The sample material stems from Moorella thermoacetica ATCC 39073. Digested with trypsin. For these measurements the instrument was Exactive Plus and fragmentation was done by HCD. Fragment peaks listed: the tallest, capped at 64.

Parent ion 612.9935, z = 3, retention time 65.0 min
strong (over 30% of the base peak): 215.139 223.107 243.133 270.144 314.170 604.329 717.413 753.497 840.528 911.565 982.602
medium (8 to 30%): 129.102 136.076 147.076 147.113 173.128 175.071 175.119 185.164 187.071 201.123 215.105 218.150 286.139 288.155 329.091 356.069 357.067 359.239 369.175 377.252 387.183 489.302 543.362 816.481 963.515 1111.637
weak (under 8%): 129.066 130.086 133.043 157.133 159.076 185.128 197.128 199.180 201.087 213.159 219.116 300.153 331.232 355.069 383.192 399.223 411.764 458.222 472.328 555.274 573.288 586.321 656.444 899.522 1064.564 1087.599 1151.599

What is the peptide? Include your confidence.
SSIVDALSTM(ox)VIDGTLAK (confidence 0.99)

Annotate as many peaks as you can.
129.102: y_1-H2O; 130.086: y_1-NH3; 147.076: a_2; 147.113: y_1; 175.071: b_2; 201.123: y_2-NH3; 218.150: y_2; 270.144: b_3-H2O; 286.139: VDA internal; 288.155: b_3; 300.153: DAL internal; 331.232: y_3; 399.223: IVDA internal; 489.302: y_5; 555.274: b_6-H2O; 573.288: b_6; 586.321: y_6-H2O; 604.329: y_6; 717.413: y_7; 816.481: y_8; 899.522: y_9-CH4SO; 963.515: y_9; 1064.564: y_10; 1087.599: y_11-CH4SO; 1151.599: y_11
Probable co-eluting peptide: LEAASPLAILAR/2 at m/z 612.87, with 175.119: y_1; 243.133: b_2; 314.170: b_3; 359.239: y_3; 543.362: y_5; 656.444: y_6; 753.497: y_7; 840.528: y_8; 911.565: y_9; 982.602: y_10